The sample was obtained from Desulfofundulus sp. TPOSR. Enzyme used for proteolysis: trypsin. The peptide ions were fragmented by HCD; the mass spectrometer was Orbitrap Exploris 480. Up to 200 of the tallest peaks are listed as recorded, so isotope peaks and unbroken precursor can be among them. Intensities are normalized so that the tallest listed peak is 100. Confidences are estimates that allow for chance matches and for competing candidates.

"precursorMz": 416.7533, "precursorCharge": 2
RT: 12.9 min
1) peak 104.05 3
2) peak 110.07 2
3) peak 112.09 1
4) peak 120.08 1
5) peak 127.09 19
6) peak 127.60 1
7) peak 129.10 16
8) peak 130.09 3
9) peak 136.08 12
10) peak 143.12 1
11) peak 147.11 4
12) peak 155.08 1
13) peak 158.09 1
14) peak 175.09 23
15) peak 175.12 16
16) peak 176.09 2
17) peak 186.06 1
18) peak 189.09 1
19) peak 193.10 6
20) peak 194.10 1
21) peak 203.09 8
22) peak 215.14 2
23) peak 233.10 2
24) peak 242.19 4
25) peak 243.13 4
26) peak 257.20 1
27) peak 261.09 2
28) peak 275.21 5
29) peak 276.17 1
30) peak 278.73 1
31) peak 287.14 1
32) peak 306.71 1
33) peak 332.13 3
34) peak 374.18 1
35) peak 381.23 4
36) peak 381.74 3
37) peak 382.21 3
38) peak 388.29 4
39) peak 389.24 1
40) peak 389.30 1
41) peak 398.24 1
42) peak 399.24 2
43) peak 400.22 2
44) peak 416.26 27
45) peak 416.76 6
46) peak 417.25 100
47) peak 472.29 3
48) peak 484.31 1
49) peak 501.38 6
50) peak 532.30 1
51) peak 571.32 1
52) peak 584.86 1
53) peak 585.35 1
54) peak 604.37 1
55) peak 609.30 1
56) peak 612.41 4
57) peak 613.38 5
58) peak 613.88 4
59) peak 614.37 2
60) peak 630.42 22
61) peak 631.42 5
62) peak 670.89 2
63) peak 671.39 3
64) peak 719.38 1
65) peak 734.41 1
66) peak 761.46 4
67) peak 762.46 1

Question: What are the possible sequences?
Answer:
1) AMEILKK (high)

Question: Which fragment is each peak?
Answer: y1 (147.11) | y2 (275.21) | y3 (388.29) | y4 (501.38) | y5 (630.42) | y6 (761.46) | y6 2+ (381.23) | b2 (203.09) | b3 (332.13) | y1-H2O (129.10) | y1-NH3 (130.09) | y2-H2O (257.20) | y5-H2O (612.41) | y5-H2O 2+ (306.71) | a2 (175.09) | int. EI-CO (215.14) | int. ME-CO (233.10) | int. LK (242.19) | int. EI (243.13) | int. ME (261.09) | int. MEI (374.18) | int. EILK (484.31) | Imm-M (104.05) | a2 iso1 (176.09) | y6 2+ iso1 (381.74) | y3 iso1 (389.30) | y5 iso1 (631.42) | y6 iso1 (762.46)

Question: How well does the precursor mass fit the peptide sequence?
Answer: m/z calculated: 416.7517. Resulting error: +3.9 ppm.